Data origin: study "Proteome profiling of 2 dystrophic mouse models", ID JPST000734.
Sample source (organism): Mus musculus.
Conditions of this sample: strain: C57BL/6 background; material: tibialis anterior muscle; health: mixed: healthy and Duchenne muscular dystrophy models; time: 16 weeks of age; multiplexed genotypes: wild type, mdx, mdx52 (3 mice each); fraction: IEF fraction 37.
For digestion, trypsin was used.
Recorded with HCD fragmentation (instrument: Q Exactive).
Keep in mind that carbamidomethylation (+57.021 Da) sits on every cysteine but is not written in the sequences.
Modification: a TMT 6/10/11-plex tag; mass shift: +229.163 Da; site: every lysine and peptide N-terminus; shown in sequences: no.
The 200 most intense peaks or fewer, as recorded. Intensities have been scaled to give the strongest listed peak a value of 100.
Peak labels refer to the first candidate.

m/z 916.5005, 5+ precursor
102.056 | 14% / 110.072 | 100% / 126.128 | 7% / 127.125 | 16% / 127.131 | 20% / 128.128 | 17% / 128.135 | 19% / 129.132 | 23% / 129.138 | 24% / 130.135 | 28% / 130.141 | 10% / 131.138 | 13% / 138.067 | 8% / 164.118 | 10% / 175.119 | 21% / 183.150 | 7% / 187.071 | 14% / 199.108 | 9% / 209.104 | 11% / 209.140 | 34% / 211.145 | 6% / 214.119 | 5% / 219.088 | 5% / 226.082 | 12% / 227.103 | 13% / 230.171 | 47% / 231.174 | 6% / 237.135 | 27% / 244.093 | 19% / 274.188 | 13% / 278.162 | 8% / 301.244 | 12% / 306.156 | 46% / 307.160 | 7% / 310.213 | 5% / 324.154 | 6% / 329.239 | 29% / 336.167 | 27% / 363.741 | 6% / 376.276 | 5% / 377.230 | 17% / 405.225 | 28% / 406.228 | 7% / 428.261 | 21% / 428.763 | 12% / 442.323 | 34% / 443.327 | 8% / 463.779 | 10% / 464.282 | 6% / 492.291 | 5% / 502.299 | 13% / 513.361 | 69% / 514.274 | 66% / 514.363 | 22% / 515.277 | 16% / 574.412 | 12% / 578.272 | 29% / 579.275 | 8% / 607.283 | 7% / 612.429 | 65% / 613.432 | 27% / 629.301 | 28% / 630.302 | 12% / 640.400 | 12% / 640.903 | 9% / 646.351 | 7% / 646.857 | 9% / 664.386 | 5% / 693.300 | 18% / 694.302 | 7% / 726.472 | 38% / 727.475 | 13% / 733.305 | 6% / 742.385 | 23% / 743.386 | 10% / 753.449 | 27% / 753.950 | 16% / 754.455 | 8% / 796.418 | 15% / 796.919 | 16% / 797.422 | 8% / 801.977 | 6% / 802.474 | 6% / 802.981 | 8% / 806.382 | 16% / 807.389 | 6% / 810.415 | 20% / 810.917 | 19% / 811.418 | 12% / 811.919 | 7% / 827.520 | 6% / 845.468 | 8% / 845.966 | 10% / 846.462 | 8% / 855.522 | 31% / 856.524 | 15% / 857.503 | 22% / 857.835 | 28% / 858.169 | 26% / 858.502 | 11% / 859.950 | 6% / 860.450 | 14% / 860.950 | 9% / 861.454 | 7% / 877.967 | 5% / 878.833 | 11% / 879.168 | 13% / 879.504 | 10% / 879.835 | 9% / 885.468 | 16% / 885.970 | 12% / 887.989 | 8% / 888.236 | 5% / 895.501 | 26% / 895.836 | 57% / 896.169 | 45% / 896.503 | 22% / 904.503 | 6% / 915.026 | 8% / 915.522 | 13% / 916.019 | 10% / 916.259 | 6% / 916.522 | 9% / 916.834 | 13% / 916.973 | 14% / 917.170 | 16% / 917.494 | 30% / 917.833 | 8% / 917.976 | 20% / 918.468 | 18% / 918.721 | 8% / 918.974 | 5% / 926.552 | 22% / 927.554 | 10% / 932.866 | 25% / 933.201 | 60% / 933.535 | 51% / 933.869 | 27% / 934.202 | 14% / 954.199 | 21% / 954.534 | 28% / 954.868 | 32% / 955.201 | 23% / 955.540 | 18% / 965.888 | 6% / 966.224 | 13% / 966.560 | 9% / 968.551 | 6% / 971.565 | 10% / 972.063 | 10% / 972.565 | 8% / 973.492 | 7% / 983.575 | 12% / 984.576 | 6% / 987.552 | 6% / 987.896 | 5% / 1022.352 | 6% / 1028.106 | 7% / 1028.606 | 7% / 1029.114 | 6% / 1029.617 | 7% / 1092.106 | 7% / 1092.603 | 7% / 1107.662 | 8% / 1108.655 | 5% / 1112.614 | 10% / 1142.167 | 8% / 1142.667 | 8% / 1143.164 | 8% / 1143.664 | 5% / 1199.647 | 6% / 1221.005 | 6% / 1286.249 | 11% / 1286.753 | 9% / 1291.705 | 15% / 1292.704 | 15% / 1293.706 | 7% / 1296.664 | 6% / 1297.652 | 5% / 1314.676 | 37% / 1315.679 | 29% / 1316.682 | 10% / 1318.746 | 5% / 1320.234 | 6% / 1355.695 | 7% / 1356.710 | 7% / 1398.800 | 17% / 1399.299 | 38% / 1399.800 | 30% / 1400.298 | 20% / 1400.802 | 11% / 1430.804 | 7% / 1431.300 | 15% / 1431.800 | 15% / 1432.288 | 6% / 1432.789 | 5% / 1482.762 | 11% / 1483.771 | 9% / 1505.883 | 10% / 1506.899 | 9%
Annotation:
ion	m/z
imm(H)	110.072
b3+	513.361
y5-CH4SO+	514.274
b4+	612.429
tag ion	230.171
PAH internal	306.156
y23-CH4SO++ isotope	1399.299
b5+	726.472
b11+	1314.676
b2+	442.323
y23+++ 2nd isotope	954.868
b6+	855.522
y23-CH4SO++ 2nd isotope	1399.800
y5+	578.272
b1+	329.239
b11+ isotope	1315.679
y23+++ isotope	954.534
reporter	130.135
y6-CH4SO+	629.301
PAHV internal	405.225
b4+ isotope	613.432
reporter	129.138
reporter	129.132
y23+++ 3rd isotope	955.201
y7-CH4SO+	742.385
b3+ isotope	514.363
b7+	926.552
y1+	175.119
y23+++	954.199
b14++	810.415
reporter	127.131
y23-CH4SO++ 3rd isotope	1400.298
reporter	128.135
b14++ isotope	810.917
y6+	693.300
reporter	128.128
y23-CH4SO++	1398.800
y5-CH4SO+ isotope	515.277
reporter	127.125
y7+	806.382
y23++ 2nd isotope	1431.800
y12-CH4SO+ isotope	1292.704
y23++ isotope	1431.300
b6+ isotope	856.524
y12-CH4SO+	1291.705
imm(E)	102.056
b5+ isotope	727.475
reporter	131.138
y21+++ isotope	879.168
b14++ 2nd isotope	811.418
b8+	983.575
a1+	301.244
y6-CH4SO+ isotope	630.302
b13+	1482.762
y21+++	878.833
b7+ isotope	927.554
reporter	130.141
b11+ 2nd isotope	1316.682
y21+++ 2nd isotope	879.504
y7-CH4SO+ isotope	743.386
b9+	1112.614
y21+++ 3rd isotope	879.835
b13+ isotope	1483.771
b2+ isotope	443.327
y5+ isotope	579.275
y23++	1430.804
y12-CH4SO+ 2nd isotope	1293.706
y12+	1355.695
PAH internal isotope	307.160
y6+ isotope	694.302
b14++ 3rd isotope	811.919
PAHV internal isotope	406.228
y12+ isotope	1356.710
reporter	126.128
b15++	859.950
y7+ isotope	807.389
b11-H2O+	1296.664
a6+	827.520
y9-CH4SO+	968.551
tag ion isotope	231.174
b8+ isotope	984.576
b10+	1199.647
PEP internal	324.154
PVL internal	310.213
Candidate peptides:
  VLAVNEAGESDPAHVPEPVLVKDRLEPPELILDANM[+15.9949]AR (confidence 0.99)
Mods: oxidation on M36; Calculated mass: 4577.4569 Da; Share of listed intensity explained: 53%; Backbone bonds with an ion: 20 of 37; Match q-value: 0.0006; From protein: Titin (Ttn, A2ASS6); Protein's organism: Mus musculus; Precursor neutral mass: 4577.466 Da; Residues the ladder does not order: P12-A13, P16-E17, P18-E26, P27-I31, A34-A37